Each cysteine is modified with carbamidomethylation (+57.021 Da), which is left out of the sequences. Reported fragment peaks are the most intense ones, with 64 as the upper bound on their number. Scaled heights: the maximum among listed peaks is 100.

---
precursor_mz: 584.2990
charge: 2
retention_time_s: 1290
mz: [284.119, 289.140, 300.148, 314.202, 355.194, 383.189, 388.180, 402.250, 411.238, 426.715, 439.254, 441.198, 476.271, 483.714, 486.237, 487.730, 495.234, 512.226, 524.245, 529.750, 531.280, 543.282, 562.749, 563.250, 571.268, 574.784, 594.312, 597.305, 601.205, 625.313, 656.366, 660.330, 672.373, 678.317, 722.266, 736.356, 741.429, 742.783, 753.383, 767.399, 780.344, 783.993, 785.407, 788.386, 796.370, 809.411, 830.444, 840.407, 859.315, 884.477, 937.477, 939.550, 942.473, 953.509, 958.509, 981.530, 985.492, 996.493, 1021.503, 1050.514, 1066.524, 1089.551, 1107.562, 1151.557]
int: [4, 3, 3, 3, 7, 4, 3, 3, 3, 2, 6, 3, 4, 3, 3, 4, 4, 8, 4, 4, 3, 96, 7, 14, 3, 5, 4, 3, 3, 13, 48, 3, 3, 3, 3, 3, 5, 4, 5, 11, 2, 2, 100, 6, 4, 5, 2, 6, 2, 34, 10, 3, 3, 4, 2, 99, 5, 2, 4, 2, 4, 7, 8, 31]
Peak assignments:
284.119 b3+
355.194 a4+
383.189 b4+
439.254 int PVEL
512.226 b5+
543.282 y5+
625.313 b6+
656.366 y6+
767.399 y7-H2O+
785.407 y7+
884.477 y8+
981.530 y9+
Proposed sequence: ADPVELPAEAR
Reliability: near certain
Chemical formula: C50H82N14O18
Calculated mass: 1166.5932 Da
Error: -8.3 ppm
Explained intensity: 65%
Bonds covered: 5 of 10
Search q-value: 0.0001
Protein: Uncharacterized protein (PDIGIT_LOCUS14057, A0A9W4UTV7)
Residues: 344-354
Stretches of unproven order: A1-D2, P7-R11

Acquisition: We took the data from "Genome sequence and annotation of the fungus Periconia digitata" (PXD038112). Organism of origin: Periconia digitata. The sample: strain: Y3 (CNCM I-4278); material: mycelium. Proteins were subjected to digestion with trypsin. Recorded on timsTOF Pro.